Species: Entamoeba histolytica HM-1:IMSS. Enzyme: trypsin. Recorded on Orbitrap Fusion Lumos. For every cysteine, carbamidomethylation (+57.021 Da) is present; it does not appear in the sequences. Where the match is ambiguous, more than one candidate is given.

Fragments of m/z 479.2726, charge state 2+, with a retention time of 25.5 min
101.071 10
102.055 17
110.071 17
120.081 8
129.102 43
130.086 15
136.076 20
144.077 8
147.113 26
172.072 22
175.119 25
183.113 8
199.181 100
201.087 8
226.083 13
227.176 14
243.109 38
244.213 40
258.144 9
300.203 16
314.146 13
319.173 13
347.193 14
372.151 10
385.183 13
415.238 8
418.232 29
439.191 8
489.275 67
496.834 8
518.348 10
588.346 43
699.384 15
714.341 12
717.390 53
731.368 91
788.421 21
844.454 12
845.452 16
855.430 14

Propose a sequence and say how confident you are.
LINQAAAEK
Confidence: secure, 99%

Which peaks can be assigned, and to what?
Imm-Q 101.071
Imm-E 102.055
y1-H2O 129.102
y1-NH3 130.086
y1 147.113
a2 199.181
internal-AE 201.087
b2 227.176
y2-H2O 258.144
internal-NQA 314.146
y3 347.193
internal-NQAA 385.183
y4 418.232
y7-NH3 714.341
y7 731.368
y8 844.454
Likely co-fragmented peptide: NGAEVAVGSR, charge 2, m/z 480.25; its peaks: b2 172.072, y1 175.119, b3 243.109, y3 319.173, b4 372.151, y5 489.275, y6 588.346, y7 717.390, y9 845.452